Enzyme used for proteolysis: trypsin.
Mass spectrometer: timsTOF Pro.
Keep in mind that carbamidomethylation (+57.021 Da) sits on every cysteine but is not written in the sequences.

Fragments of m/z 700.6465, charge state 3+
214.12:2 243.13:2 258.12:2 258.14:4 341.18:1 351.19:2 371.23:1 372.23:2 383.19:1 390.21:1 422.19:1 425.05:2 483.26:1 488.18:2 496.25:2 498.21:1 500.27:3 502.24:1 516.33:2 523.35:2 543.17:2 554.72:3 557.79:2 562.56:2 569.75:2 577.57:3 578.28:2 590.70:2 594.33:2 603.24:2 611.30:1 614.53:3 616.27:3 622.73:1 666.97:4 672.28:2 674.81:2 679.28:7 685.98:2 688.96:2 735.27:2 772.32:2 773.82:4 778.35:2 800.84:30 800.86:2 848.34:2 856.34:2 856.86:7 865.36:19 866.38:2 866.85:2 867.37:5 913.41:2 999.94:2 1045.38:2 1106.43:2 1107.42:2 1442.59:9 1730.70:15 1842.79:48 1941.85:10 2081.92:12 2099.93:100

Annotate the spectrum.
390.21: y_4, 679.28: y_6, 1442.59: y_12, 772.32: y_13++, 800.84: y_14++, 865.36: y_15++, 1842.79: y_16, 1941.85: y_17, 999.94: y_18++, 258.14: b_3, 371.23: b_4, 500.27: b_5, 578.28: b_11++, 856.34: y_15-H2O++, 2099.93: prec, 498.21: int. THVC

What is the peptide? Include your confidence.
TGVLEGTTHVCEHCEGTGR
Est. probability: 99%

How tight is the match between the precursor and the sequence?
Since the calculated m/z is 700.6460, the error works out to +0.8 ppm.

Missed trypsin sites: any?
None present.